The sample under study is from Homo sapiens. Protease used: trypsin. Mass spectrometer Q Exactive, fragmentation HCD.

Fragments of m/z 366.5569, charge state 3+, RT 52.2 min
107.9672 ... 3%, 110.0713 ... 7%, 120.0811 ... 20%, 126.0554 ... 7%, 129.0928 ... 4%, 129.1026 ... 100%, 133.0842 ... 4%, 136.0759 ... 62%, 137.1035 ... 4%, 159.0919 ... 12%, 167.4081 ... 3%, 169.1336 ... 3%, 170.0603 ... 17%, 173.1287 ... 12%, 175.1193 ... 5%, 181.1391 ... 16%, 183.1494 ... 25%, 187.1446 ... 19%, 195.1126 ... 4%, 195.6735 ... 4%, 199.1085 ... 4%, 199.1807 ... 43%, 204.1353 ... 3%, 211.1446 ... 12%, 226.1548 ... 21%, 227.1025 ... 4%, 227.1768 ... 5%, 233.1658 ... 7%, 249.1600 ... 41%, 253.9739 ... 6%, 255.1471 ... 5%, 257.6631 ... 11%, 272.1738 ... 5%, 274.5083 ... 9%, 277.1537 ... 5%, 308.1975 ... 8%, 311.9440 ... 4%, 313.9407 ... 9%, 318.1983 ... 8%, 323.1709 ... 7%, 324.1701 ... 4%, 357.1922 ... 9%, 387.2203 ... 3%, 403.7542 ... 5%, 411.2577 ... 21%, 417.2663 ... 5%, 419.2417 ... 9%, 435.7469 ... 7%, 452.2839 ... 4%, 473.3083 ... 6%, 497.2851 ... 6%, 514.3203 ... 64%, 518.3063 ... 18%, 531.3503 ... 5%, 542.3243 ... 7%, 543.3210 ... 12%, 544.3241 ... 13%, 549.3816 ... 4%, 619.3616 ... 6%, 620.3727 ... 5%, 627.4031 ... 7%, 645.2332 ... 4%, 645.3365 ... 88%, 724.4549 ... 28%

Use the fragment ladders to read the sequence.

Precursor at m/z 366.5569 and 3+, hence neutral mass 1096.649 Da.

From the C-terminus, the y series, with water plus one proton (19.018) as its origin:
y1 181.1391: +162.1213 = R(+6.02)
y2 318.1983: +137.0592 = H
y3 417.2663: +99.0680 = V
y4 514.3203: +97.0540 = P
y5 627.4031: +113.0828 = L/I
y6 724.4549: +97.0518 = P
Gap from the last y ion to MH+: 373.20 = a stretch that the mass alone does not identify

That gives <gap 373.20>PLPVHR[+6.0201]; these steps do not settle the rest. L is written for L/I.

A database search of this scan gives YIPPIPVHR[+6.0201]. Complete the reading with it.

373.20 Da is YIP, whose residues add up to 373.200.
Whole peptide: calculated 1096.649 Da, measured 1096.649.

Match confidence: 99%
Annotated peaks:
110.0713 → imm(H)
136.0759 → imm(Y)
181.1391 → y1
249.1600 → a2
257.6631 → y4^2
274.5083 → y7^3
277.1537 → b2
308.1975 → internal-IPP
318.1983 → y2
411.2577 → y7^2
417.2663 → y3
514.3203 → y4
544.3241 → internal-PIPVH
627.4031 → y5
724.4549 → y6